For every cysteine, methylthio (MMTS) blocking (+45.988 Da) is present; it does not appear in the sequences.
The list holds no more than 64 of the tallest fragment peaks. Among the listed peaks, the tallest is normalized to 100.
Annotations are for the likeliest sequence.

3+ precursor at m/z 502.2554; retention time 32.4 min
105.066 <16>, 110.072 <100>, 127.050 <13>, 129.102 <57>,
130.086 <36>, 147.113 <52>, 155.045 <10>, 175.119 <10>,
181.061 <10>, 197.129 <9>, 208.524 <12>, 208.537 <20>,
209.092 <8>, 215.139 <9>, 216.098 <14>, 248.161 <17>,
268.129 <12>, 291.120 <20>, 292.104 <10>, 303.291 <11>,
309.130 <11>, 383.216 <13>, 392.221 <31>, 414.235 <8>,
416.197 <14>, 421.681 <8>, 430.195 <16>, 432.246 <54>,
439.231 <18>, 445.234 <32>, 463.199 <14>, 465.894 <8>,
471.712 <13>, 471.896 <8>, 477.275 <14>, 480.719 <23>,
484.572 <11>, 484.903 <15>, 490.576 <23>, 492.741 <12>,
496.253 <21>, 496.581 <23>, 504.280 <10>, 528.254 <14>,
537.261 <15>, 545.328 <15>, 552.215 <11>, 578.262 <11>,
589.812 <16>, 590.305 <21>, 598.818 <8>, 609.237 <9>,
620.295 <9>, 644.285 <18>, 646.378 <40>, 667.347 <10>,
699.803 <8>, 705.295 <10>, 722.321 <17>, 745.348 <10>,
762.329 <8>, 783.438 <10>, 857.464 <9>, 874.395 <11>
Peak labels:
  147.113 y(1)+ +K
  248.161 y(2)+ +T
  432.246 y(4)+ +PS
  545.328 y(5)+ +L
  646.378 y(6)+ +T
  783.438 y(7)+ +H
  392.221 y(7)++
  477.275 y(9)++ +GL
  598.818 y(11)++ +QD
  667.347 y(12)++ +H
  445.234 y(12)+++
  309.130 b(3)+ +GNH
  552.215 b(5)+ +QD
  609.237 b(6)+ +G
  722.321 b(7)+ +L
  430.195 b(8)++ +H
  480.719 b(9)++ +T
  537.261 b(10)++ +L
  129.102 y(1)-H2O+
  130.086 y(1)-NH3+
  414.235 y(4)-H2O+
  383.216 y(7)-H2O++
  589.812 y(11)-H2O++
  590.305 y(11)-NH3++
  155.045 b(2)-NH3+
  291.120 b(3)-H2O+
  292.104 b(3)-NH3+
  705.295 b(7)-NH3+
  421.681 b(8)-NH3++
  471.712 b(9)-H2O++
  528.254 b(10)-H2O++
  620.295 b(12)-H2O++
  496.253 p-H2O+++
  496.581 p-NH3+++
  197.129 TL-H2O internal
  215.139 TL internal
  110.072 imm H
First choice: GNHQDGLHTLPSTK
Match confidence: almost certain, 99%
Lower-ranked matches: n/a
Elemental formula: C63H101N21O22
Precursor mass error: +0.9 ppm
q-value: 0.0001
From protein: Bromodomain PHD finger transcription factor (Bptf, A2A654)
Protein positions: 1622-1635
Precursor neutral mass: 1503.744 Da
Order not fixed by the main ion series: G1-N2, Q4-D5, P11-S12

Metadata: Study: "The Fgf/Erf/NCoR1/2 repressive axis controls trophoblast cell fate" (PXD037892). Sample from Mus musculus. Recorded for this sample: strain: TSGFP trophoblast stem cell line; material: trophoblast stem cells; genotype: Tbl1x-3xFlag overexpression; treatment: PD0325901; dose: 3 µM; extract: anti-FLAG co-immunoprecipitation of nuclear extract, on-bead digest; method: Q Exactive HF. The protease used was trypsin. Peptides were fragmented with HCD.